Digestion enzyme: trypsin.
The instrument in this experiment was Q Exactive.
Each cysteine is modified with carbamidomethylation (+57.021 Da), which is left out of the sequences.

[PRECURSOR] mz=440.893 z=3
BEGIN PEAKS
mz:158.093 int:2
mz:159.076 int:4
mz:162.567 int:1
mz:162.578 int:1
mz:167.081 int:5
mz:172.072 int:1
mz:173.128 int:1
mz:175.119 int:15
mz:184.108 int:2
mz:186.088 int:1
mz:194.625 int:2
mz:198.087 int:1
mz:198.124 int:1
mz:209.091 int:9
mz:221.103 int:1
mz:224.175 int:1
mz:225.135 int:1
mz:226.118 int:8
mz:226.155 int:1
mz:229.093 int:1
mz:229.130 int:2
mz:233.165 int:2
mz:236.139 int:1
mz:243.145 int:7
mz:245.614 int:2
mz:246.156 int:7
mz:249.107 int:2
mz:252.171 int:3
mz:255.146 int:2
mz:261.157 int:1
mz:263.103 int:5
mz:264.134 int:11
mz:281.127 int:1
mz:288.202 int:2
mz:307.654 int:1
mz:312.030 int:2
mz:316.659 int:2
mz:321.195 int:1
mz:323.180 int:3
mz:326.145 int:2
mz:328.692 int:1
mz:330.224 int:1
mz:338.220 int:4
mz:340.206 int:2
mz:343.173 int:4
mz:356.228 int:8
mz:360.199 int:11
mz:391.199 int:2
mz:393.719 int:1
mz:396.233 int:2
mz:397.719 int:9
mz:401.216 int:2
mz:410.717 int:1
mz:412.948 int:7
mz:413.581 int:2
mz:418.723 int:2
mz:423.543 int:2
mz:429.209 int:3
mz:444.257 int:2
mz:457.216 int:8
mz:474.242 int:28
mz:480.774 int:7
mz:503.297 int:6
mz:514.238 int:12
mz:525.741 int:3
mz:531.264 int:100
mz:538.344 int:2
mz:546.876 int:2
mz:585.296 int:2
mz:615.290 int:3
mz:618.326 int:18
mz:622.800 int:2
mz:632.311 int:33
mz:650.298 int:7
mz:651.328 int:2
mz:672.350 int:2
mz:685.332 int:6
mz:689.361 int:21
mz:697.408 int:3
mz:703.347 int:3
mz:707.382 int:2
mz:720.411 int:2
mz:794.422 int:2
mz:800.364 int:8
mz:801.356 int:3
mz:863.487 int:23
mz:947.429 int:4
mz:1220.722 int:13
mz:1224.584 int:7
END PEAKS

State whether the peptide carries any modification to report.
No, none to report.

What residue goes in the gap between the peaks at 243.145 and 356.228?
gap=113.083; residue=leucine or isoleucine (L/I); residue mass=113.084

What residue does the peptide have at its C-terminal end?
It is arginine (R).

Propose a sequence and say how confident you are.
  NKIFDATGNNAR (secure, 99%)

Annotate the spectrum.
y(1)-NH3+ (158.093), internal TG (159.076), internal GN (172.072), y(1)+ (175.119), internal NA (186.088), b(2)-H2O+ (225.135), b(2)-NH3+ (226.118), internal NN (229.093), y(2)-NH3+ (229.130), b(2)+ (243.145), y(2)+ (246.156), internal FD (263.103), y(6)-H2O++ (307.654), y(6)++ (316.659), b(3)-H2O+ (338.220), y(3)-NH3+ (343.173), b(3)+ (356.228), y(3)+ (360.199), y(4)-NH3+ (457.216), y(4)+ (474.242), b(4)+ (503.297), y(5)-NH3+ (514.238), y(5)+ (531.264), y(6)-NH3+ (615.290), b(5)+ (618.326), y(6)+ (632.311), y(7)-H2O+ (685.332), b(6)+ (689.361), y(7)+ (703.347), y(8)-H2O+ (800.364), y(8)-NH3+ (801.356), y(9)-H2O+ (947.429)

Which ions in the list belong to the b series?
b2, b3, b4, b5 and b6.